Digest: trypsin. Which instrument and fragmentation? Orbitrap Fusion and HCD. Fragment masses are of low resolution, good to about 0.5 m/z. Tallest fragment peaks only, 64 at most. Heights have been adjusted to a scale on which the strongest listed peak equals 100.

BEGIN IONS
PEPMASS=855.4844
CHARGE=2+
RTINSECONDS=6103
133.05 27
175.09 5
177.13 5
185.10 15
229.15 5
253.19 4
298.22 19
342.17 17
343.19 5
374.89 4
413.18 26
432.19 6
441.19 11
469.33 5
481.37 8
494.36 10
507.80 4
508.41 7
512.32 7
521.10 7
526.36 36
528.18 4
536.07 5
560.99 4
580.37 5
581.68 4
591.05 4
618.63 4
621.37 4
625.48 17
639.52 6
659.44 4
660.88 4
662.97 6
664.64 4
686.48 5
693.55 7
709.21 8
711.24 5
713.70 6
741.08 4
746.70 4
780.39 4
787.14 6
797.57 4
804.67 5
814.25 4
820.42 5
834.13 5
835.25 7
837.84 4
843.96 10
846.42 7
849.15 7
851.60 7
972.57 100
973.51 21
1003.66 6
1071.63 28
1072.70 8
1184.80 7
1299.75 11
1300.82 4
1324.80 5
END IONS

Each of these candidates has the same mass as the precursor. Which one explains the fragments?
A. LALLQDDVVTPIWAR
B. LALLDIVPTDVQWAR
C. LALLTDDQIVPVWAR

B, namely LALLDIVPTDVQWAR. Matched b and y ions per candidate: 5 for A, 13 for B and 6 for C.

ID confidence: almost certain
Fragment ions: y1 at 175.09; b2 at 185.10; y2-NH3 at 229.15; b3 at 298.22; y3 at 432.19; b5-H2O at 508.41; b5 at 526.36; b6-H2O at 621.37; b6 at 639.52; y5 at 659.44; y8 at 972.57; y8 isotope at 973.51; y9 at 1071.63; y9 isotope at 1072.70; y10 at 1184.80; y11 at 1299.75; y11 isotope at 1300.82